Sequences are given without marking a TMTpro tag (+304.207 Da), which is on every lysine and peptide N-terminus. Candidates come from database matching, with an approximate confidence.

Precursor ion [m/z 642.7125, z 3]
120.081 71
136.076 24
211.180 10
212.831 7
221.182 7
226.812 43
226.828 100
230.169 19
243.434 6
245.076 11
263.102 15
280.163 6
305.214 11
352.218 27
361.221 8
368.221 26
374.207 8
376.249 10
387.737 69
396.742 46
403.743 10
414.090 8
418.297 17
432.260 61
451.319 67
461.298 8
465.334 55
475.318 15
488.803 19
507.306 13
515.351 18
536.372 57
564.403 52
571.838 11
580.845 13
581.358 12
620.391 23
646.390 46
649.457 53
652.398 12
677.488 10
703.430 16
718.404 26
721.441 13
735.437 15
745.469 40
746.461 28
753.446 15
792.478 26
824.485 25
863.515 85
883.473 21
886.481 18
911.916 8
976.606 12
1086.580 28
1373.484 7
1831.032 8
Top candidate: LYATAFDYLLK (confidence 0.99)
Formula: C81[13C]14H146N14[15N]4O23 | Calculated monoisotopic mass: 1925.1159 Da | Bond coverage: 9 of 10 | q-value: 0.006 | Organism: Bdellovibrio bacteriovorus | Residues the ladder does not order: F6-D7
Annotation: immonium F (120.08); immonium Y (136.08); whole tag (305.21); b(1) (418.30); y(1) (451.32); y(2) (564.40); b(2) (581.36); b(3) (652.40); y(3) (677.49); b(4)-H2O (735.44); b(4) (753.45); b(5) (824.49); b(7) (1086.58)

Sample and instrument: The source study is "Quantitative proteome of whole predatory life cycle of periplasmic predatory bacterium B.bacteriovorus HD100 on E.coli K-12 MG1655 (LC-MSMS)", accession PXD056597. Sample species: Bdellovibrio bacteriovorus HD100. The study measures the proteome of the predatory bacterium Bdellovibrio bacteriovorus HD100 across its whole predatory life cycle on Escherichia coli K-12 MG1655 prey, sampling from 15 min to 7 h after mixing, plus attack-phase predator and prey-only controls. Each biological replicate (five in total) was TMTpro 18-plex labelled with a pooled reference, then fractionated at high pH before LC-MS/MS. Conditions of this sample: strain: HD100 and K-12 MG1655; material: cell pellet; genotype: wild type; medium: Ca/HEPES buffer. The peptides result from digestion with trypsin. Source instrument: Orbitrap Fusion Lumos.